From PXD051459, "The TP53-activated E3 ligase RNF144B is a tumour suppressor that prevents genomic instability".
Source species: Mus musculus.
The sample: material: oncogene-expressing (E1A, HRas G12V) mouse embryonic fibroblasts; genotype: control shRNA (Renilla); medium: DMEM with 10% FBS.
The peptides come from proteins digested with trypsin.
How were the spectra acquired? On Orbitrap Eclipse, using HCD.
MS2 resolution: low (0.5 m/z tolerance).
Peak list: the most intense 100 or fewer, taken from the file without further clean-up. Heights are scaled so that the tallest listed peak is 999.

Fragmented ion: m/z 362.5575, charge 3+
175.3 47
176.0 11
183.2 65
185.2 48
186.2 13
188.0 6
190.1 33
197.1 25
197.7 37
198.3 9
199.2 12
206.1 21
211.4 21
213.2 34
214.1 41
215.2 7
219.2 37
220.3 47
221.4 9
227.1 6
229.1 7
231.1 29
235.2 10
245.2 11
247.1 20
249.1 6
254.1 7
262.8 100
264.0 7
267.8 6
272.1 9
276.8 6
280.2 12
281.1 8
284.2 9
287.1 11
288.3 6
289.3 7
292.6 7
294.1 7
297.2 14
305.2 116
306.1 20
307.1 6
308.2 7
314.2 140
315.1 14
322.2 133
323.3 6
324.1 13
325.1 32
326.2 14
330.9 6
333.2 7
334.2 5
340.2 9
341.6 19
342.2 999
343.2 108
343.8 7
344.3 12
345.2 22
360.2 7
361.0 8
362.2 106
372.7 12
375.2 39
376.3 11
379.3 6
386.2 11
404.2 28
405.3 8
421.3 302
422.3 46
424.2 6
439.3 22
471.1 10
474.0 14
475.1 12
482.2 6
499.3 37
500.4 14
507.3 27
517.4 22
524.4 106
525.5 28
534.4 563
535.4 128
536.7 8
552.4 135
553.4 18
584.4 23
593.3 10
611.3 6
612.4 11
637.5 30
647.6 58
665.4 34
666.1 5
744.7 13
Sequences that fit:
1) RGQPLLVFR (confidence 0.99)
Mods: none | Precursor error: +0.1 ppm | Explained intensity: 63% | Cleavages seen: 6 of 8 | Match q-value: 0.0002 | Protein: D-3-phosphoglycerate dehydrogenase (Phgdh, Q61753) | Protein positions: 461-469 | Taxon: Mus musculus | Measured neutral mass: 1084.651 Da | Order taken from the database: R1-G2, F8-R9
Marked peaks:
- b2-NH3, 197.1
- b2, 214.1
- b4++, 220.3
- y2-NH3, 305.2
- a3, 314.2
- y2, 322.2
- b3, 342.2
- y3-NH3, 404.2
- y3-NH3 isotope, 405.3
- y3, 421.3
- y3 isotope, 422.3
- b4, 439.3
- y4, 534.4
- y4 isotope, 535.4
- b5, 552.4
- b5 isotope, 553.4
- b6, 665.4